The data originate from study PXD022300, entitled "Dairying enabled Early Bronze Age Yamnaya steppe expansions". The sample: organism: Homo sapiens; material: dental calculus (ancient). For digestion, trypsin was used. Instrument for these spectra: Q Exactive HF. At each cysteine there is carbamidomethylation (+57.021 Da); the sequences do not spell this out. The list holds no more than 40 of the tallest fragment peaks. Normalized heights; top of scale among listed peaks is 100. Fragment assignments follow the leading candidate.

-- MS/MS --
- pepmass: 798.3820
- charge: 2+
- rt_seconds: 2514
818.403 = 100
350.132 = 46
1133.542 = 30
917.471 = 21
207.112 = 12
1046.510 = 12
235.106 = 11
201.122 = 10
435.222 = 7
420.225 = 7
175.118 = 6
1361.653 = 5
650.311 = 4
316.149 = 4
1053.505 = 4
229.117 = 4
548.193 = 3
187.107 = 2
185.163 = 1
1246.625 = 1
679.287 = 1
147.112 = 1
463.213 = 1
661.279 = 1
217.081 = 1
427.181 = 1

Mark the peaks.
147.11 (y1) | 420.23 (y3) | 650.31 (y5) | 818.40 (y7) | 917.47 (y8) | 1046.51 (y9) | 1133.54 (y10) | 1246.63 (y11) | 1361.65 (y12) | 235.11 (b2) | 350.13 (b3) | 463.21 (b4) | 679.29 (b6) | 661.28 (b6-H2O) | 207.11 (a2) | 435.22 (a4) | 201.12 (LS internal) | 217.08 (SE internal) | 229.12 (DL internal) | 316.15 (DLS internal)

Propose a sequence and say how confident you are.
  YADLSEVPATECLK, firm

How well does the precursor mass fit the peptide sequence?
theoretical_mz=798.3847; error=-3.4 ppm.

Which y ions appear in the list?
y1, y3, y5, y7, y8, y9, y10, y11 and y12.

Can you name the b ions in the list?
b2, b3, b4 and b6.